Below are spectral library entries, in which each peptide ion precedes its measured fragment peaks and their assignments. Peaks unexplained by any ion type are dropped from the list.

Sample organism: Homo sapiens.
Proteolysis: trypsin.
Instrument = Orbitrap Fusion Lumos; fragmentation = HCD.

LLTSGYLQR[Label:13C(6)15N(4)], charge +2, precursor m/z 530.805
```text
136.076  0.20 (imm Y)
185.128  0.09 (y_1)
199.181  0.49 (a_2)
227.176  0.21 (b_2)
313.186  0.05 (y_2)
426.271  0.08 (y_3)
465.258  0.07 (y_8-H2O++)
521.798  0.08 (p-H2O++)
589.334  0.07 (y_4)
646.358  0.24 (y_5)
733.389  0.31 (y_6)
816.429  0.05 (y_7-H2O)
834.437  1.00 (y_7)
947.520  0.12 (y_8)
```
How sure: near certain

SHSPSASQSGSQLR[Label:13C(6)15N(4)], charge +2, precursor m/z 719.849
```text
185.127  0.04 (y_1)
197.104  0.03 (a_2)
207.087  0.04 (b_2-H2O)
225.098  0.56 (b_2)
294.119  0.11 (b_3-H2O)
312.130  0.35 (b_3)
564.290  0.07 (y_11++)
570.321  0.05 (y_5)
607.799  0.06 (y_12++)
657.357  0.07 (y_6)
710.845  0.21 (p-H2O++)
872.446  0.10 (y_8)
1030.522  0.10 (y_10)
1127.569  1.00 (y_11)
1196.581  0.10 (y_12-H2O)
1214.599  0.54 (y_12)
```
How sure: near certain